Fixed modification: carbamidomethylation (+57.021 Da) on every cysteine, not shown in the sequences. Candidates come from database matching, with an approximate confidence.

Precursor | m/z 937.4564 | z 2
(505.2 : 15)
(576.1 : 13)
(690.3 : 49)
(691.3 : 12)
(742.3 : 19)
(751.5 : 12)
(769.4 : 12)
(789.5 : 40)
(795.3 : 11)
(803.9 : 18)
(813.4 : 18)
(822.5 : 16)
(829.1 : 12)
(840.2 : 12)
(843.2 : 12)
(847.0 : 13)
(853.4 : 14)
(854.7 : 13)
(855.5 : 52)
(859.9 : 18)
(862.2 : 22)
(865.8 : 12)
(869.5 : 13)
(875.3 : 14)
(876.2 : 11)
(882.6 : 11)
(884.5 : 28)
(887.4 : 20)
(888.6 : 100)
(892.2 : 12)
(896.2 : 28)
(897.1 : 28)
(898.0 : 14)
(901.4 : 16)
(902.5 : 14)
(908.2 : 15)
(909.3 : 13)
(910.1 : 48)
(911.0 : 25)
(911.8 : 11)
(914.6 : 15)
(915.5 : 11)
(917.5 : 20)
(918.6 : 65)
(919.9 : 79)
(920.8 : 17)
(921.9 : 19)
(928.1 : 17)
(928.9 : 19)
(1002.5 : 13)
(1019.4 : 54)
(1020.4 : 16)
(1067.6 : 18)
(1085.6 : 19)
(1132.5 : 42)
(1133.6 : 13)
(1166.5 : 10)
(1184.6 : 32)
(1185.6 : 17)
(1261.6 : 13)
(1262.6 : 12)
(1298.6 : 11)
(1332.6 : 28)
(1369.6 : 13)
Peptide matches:
1) LGELEAELTEVNANDEK	99%
Mods: none
Monoisotopic mass: 1872.8953 Da
Precursor mass error: +1.6 ppm
Intensity explained: 41%
Cleavages seen: 9 of 16
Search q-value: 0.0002
Order not fixed by the main ion series: L1-E5, N14-K17
Peak identities:
505.2 y4
576.1 y5
690.3 y6
789.5 y7
918.6 y8
1019.4 y9
1132.5 y10
1261.6 y11
1332.6 y12
742.3 b7
855.5 b8
1085.6 b10
1184.6 b11
1298.6 b12
1369.6 b13
901.4 y8-NH3
1067.6 b10-H2O
1166.5 b11-H2O
691.3 y6 isotope
1020.4 y9 isotope
1133.6 y10 isotope
1185.6 b11 isotope
1262.6 y11 isotope

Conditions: Proteins were cut into peptides with trypsin. Which fragmentation method? CID. Fragment m/z values are accurate only to about 0.5.